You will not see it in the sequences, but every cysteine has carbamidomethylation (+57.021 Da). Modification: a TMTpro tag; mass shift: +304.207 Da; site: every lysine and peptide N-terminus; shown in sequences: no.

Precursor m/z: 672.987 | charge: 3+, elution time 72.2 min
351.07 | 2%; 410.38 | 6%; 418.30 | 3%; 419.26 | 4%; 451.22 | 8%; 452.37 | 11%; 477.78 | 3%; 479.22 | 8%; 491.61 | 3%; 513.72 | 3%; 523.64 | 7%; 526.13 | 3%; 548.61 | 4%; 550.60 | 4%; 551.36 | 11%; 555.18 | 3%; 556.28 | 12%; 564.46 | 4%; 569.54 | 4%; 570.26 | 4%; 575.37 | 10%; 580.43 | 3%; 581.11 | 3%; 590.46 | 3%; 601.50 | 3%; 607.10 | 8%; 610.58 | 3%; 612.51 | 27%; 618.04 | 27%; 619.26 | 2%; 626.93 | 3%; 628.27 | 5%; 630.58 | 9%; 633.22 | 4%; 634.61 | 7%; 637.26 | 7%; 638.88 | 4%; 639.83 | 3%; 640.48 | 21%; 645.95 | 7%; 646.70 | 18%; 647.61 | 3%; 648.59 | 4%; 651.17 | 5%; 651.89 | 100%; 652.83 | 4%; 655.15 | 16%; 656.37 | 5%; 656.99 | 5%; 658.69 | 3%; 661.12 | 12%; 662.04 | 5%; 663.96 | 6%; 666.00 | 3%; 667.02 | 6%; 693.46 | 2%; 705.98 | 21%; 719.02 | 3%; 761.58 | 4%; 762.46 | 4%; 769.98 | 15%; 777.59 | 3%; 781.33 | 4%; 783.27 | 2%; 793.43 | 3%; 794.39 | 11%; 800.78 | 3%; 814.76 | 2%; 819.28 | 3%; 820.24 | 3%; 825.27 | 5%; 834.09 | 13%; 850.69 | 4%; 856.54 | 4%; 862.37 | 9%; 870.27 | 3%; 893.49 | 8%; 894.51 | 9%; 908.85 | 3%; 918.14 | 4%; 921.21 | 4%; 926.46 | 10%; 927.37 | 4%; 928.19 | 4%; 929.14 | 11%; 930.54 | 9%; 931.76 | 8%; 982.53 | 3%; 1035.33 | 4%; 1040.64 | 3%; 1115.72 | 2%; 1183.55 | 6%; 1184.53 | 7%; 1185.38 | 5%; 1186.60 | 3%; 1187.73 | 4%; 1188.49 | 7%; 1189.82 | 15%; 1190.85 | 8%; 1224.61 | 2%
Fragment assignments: [(479.22, "y4"), (607.10, "y5 +Q"), (793.43, "y6 +W"), (419.26, "b1 +N"), (982.53, "b6"), (1224.61, "b8 +NQ"), (705.98, "b9++ +W"), (769.98, "b10++ +Q"), (834.09, "b11++ +Q"), (862.37, "b12++ +G"), (926.46, "b13++ +Q")]
Suggested sequence: NQSQGYNQWQQGQF
Assignment confidence: 0.90
Modifications: only the fixed ones; Chemical formula: C82[13C]7H126N24[15N]2O28; Calculated mass: 2015.9410 Da; Share of listed intensity explained: 13%; Species: Homo sapiens; Peptide ends: one end was not made by the enzyme; Residues the ladder does not order: Q2-Y6, N7-Q8

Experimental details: Material from Homo sapiens was analysed. The study maps ERK-dependent protein and phosphosite changes in KRAS mutant pancreatic cancer cell lines treated with the selective ERK1/2 inhibitor SCH772984 or DMSO for 1 and 24 h. Each cell line forms one TMTpro 16-plex set (quadruplicates per condition and time), fractionated by high-pH reversed phase and analysed for global proteome and Fe-NTA/TiO2-enriched phosphoproteome. Sample conditions: material: cultured cells; health: pancreatic ductal adenocarcinoma (KRAS mutant); extract: total peptides (global proteome); multiplexed conditions: SCH772984 1 uM vs vehicle (DMSO), 1 h and 24 h; fraction: 16. Digestion protease: trypsin. For these measurements the instrument was Orbitrap Fusion Lumos and fragmentation was done by CID. Fragment masses are of low resolution, good to about 0.5 m/z.